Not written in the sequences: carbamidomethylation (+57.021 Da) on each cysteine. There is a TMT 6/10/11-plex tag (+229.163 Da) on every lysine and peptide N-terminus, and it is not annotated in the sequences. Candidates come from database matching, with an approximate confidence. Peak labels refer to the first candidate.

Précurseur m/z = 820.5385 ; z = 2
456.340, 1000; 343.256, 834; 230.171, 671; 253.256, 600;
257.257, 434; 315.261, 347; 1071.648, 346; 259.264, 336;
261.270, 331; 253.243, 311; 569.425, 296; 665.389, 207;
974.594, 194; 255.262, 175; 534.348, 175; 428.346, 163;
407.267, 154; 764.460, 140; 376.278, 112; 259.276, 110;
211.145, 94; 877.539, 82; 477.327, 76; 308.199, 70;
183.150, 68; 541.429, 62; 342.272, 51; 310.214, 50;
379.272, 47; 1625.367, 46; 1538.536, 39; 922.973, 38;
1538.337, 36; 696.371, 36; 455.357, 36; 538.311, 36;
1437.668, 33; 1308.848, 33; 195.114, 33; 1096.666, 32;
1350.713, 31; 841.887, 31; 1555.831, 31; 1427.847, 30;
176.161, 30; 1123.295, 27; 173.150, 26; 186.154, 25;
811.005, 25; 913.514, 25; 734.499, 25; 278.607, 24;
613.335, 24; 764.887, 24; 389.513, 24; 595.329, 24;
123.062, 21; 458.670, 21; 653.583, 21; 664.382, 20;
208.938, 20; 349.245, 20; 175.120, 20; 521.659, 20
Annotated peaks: 456.340 b(2), 343.256 b(1), 230.171 cleaved tag, 315.261 a(1), 1071.648 y(8), 569.425 b(3), 665.389 y(4), 974.594 y(7), 534.348 y(3), 428.346 a(2), 407.267 int. PPLV, 764.460 y(5), 376.278 y(1), 211.145 int. IP, 877.539 y(6), 477.327 y(2), 308.199 int. IPP, 183.150 int. IP-CO, 541.429 a(3), 310.214 int. PLV, 538.311 int. PPLVM, 195.114 int. PP, 595.329 int. PPLVMG
Match: LLIPPLVMGTK (confidence 99%)
PTMs: only the fixed ones; Error: +6.8 ppm; Share of listed intensity explained: 61%; Neutral mass: 1639.062 Da

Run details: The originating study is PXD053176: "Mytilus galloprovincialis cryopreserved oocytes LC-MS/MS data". Sample species: Mytilus galloprovincialis. Sample details: material: oocytes; multiplexed conditions: seawater control, DMSO 1.5 M, ethylene glycol 1.5 M, each cryoprotectant with flash freezing or monitored slow freezing; fraction: 8. Proteins were cut into peptides with trypsin. The mass spectrometer was LTQ Orbitrap Elite.